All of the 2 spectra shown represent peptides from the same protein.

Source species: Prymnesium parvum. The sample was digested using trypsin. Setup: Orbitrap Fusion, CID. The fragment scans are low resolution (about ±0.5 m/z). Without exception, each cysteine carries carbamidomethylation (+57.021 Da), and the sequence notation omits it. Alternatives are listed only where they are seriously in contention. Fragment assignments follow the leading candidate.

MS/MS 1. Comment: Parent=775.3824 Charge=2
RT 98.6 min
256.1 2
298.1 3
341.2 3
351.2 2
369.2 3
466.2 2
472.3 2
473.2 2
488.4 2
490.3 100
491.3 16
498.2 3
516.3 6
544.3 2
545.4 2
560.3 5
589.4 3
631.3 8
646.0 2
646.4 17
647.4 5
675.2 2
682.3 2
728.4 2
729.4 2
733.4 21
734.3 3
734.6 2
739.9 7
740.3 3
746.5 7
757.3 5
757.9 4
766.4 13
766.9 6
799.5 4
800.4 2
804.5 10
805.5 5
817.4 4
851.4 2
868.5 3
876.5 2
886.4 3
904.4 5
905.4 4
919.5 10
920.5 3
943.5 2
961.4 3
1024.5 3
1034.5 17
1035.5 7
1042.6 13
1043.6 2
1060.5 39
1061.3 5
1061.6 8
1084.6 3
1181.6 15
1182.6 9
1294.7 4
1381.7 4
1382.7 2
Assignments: y4 (490.3), y5 (589.4), y6 (646.4), y7 (733.4), y8 (804.5), y9 (919.5), y10 (1034.5), y11 (1181.6), y12 (1294.7), y13 (1381.7), y14(2+) (739.9), b3 (256.1), b4 (369.2), b5 (516.3), b6 (631.3), b7 (746.5), b8 (817.4), b9 (904.4), b10 (961.4), b11 (1060.5), y4-H2O (472.3), y4-NH3 (473.2), b4-H2O (351.2), b5-H2O (498.2), b7-H2O (728.4), b8-H2O (799.5), b9-H2O (886.4), b10-H2O (943.5), b11-H2O (1042.6), a4 (341.2), a9 (876.5), precursor-H2O(2+) (766.4), y4+i (491.3), y6+i (647.4), y7+i (734.3), b8-H2O+i (800.4), y8+i (805.5), y9+i (920.5), y10+i (1035.5), b11-H2O+i (1043.6), y11+i (1182.6), y13+i (1382.7)
Peptide candidates:
#1 APSLFDDASGVPFAR 99%

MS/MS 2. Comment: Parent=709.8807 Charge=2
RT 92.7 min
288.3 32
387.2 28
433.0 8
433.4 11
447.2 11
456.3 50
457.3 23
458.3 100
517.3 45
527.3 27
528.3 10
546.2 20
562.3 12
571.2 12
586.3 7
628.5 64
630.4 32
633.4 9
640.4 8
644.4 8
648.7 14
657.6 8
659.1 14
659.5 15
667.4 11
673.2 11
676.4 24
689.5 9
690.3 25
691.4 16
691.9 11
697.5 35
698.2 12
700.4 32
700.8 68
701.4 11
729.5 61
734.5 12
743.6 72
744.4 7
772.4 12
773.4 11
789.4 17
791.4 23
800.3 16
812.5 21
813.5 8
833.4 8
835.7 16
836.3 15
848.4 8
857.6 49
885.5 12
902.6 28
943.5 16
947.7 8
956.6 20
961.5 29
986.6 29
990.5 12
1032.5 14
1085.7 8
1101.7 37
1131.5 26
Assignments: y2 (288.3), y3 (387.2), y4 (458.3), y6 (628.5), y7 (729.5), y8 (857.6), y9 (986.6), y10 (1101.7), b4 (433.4), b5 (562.3), b6 (690.3), b7 (791.4), b8 (848.4), b9 (961.5), b10 (1032.5), b11 (1131.5), y12-H2O(2+) (644.4), b9-H2O (943.5), precursor-H2O(2+) (700.8)
Peptide candidates:
#1 LGFDEQTGIAVLR 99%

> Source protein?
Uncharacterized protein (AB1Y20_013583, A0AB34IFI7).